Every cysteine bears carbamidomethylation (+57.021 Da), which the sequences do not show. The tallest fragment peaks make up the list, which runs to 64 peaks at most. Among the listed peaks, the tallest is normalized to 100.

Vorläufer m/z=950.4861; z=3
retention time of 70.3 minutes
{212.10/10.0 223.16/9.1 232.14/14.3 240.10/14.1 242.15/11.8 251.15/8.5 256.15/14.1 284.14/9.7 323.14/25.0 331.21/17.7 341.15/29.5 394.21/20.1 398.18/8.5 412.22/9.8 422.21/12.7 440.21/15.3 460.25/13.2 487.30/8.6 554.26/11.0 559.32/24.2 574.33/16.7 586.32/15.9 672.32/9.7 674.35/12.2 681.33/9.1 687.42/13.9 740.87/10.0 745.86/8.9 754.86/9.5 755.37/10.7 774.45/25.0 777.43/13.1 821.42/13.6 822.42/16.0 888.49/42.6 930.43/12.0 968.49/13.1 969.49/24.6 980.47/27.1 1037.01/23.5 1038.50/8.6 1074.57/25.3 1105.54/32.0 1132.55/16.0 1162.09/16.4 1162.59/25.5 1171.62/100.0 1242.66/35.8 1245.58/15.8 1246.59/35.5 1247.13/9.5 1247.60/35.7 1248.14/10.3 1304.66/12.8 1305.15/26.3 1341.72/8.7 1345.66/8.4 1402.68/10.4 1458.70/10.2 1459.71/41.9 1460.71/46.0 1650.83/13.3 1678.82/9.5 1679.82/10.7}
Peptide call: no reliable match
Neutral mass: 2848.436 Da

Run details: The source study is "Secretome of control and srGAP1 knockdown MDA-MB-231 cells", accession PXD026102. The sample analysed here came from Homo sapiens. Sample details: strain: MDA-MB-231; material: conditioned medium (secretome); health: breast cancer; time: 48 h conditioning. Digest: trypsin. The spectra were recorded on Q Exactive HF.